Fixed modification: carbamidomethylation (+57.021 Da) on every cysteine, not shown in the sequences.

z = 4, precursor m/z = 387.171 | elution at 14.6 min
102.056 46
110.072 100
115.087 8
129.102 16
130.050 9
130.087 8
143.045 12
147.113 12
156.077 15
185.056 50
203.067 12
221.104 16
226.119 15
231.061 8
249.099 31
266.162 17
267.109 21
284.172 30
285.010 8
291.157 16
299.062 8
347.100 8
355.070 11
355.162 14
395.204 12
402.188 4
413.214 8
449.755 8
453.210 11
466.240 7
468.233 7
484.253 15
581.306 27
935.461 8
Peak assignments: immonium E = 102.06, immonium H = 110.07, y1-H2O = 129.10, y1-NH3 = 130.09, y1 = 147.11, a2 = 203.07, int PQ = 226.12, b2 = 231.06, int EH-H2O = 249.10, y2-H2O = 266.16, int EH = 267.11, y2 = 284.17, y5++ = 291.16, int PQE = 355.16, y3-H2O = 395.20, y3 = 413.21, y4-H2O = 466.24, y8++ = 468.23, y4 = 484.25, y5 = 581.31, y8 = 935.46
Proposed peptides: {"DDNEHPQEPAEHK": "99%"}
PTMs: none | Formula: C63H92N20O26 | Calculated monoisotopic mass: 1544.6492 Da | Bond coverage: 7 of 12 | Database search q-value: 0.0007 | Measured neutral mass: 1544.655 Da | Order not shown by the fragments: N3-H5, P6-E8

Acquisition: Origin (species): Equus caballus. Conditions of this sample: material: synovial fluid; extract: native (no depletion). The enzyme used for digestion was trypsin. MS instrument: Q Exactive.